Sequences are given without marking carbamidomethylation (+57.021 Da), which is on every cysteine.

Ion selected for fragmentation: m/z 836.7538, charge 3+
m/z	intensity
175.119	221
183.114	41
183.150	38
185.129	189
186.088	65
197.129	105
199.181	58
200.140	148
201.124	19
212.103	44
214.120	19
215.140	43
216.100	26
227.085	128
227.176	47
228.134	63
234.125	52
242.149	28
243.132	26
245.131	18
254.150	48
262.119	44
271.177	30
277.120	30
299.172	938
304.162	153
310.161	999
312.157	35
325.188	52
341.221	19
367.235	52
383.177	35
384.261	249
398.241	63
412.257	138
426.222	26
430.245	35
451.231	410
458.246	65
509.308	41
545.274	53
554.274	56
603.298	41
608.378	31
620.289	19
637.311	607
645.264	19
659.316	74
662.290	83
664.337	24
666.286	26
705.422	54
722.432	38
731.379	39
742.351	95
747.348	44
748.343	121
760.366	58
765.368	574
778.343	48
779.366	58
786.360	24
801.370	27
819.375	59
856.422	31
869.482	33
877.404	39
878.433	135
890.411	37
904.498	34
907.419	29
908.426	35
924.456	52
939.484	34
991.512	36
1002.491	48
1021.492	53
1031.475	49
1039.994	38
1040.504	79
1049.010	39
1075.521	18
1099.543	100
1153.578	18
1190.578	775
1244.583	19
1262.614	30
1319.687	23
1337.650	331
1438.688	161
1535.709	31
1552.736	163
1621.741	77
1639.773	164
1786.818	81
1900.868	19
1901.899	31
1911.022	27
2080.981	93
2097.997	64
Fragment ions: 175.119 y1, 304.162 y2, 451.231 y3, 637.311 y4, 765.368 y5, 1190.578 y7, 1337.650 y8, 1438.688 y9, 1552.736 y10, 1639.773 y11, 1900.868 y13, 1049.010 y15++, 185.129 b2, 299.172 b3, 412.257 b4, 509.308 b5, 608.378 b6, 869.482 b8, 620.289 y4-NH3, 748.343 y5-NH3, 819.375 y6-NH3, 1535.709 y10-NH3, 1039.994 y15-H2O++, 1040.504 y15-NH3++, 271.177 a3, 384.261 a4, 186.088 int AN, 197.129 int PV, 200.140 int NL-CO, 214.120 int VN, 216.100 int NT, 228.134 int NL, 234.125 int NF-CO, 262.119 int NF, 277.120 int FE, 325.188 int NLP, 545.274 int PVNFS, 554.274 int K(bio)AQ, 603.298 int TFK(bio), 659.316 int PVNFSN
Proposed peptides: {"LANLPVNFSNTFK(bio)AQWFER": 0.90}
Mods: biotinylation on K13
Calculated monoisotopic mass: 2507.2420 Da
Explained intensity: 64%
Bonds covered: 15 of 18
Protein: Adenylosuccinate lyase (SMACR_05360, A0A8S8ZNG2)
Species: Sordaria macrospora
Neutral mass: 2507.240 Da

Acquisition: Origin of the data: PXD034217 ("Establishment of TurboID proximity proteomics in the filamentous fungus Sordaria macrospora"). The sample originates from Sordaria macrospora. Sample details: material: mycelium; medium: Sordaria Westergaard's medium with 50 nM biotin and 40 mg/L arginine; time: 4 days growth; treatment: biotin boost 10 µM, 30 min; extract: biotin affinity purification (Strep-Tactin). Enzyme used for proteolysis: trypsin. Measurements were performed with Q Exactive HF as the instrument. Charge deconvolution was applied to those fragments whose charge was readable.